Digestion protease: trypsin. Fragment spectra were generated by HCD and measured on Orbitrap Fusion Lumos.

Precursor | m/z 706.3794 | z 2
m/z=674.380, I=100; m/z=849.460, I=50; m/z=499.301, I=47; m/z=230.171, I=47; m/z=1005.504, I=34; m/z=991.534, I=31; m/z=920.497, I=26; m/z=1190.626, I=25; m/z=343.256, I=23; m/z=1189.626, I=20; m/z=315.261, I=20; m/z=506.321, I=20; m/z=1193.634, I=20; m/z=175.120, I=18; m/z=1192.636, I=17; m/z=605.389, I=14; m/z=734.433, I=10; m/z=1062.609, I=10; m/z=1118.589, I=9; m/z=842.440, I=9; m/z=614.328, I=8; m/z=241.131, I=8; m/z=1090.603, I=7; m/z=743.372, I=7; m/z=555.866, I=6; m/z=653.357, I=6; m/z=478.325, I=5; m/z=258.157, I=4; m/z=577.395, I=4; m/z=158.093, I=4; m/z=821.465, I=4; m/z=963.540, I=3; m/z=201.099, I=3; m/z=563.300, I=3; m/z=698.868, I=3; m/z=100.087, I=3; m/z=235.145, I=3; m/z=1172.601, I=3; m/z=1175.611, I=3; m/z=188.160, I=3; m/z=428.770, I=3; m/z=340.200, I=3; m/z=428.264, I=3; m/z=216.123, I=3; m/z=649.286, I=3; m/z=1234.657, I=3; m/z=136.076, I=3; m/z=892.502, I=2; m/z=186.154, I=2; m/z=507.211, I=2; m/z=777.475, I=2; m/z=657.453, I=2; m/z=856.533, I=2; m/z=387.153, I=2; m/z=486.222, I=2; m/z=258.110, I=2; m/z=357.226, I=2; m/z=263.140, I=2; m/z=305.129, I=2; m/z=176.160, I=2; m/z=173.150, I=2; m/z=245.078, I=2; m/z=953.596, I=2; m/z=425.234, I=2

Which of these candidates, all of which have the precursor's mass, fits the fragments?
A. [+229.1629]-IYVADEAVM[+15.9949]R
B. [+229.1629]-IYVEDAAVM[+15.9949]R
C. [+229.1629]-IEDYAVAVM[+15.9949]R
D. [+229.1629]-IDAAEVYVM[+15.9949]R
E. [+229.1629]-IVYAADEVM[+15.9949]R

Answer: B
A count of matched b and y ions gives 7 for A, 10 for B, 5 for C, 4 for D and 5 for E.

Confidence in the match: 99%
Interpreted peaks: 175.12 y1 | 563.30 y5 | 343.26 b1 | 506.32 b2 | 605.39 b3 | 734.43 b4 | 849.46 b5 | 920.50 b6 | 991.53 b7 | 1090.60 b8 | 158.09 y1-NH3 | 258.16 y2-CH4SO | 305.13 y2-NH3 | 357.23 y3-CH4SO | 428.26 y4-CH4SO | 499.30 y5-CH4SO | 614.33 y6-CH4SO | 743.37 y7-CH4SO | 842.44 y8-CH4SO | 1005.50 y9-CH4SO | 315.26 a1 | 478.33 a2 | 577.40 a3 | 821.47 a5 | 892.50 a6 | 963.54 a7 | 1062.61 a8 | 674.38 precursor-CH4SO 2+ | 258.11 int. DAA | 387.15 int. EDAA | 507.21 int. YVED | 136.08 immonium Y | 230.17 tag ion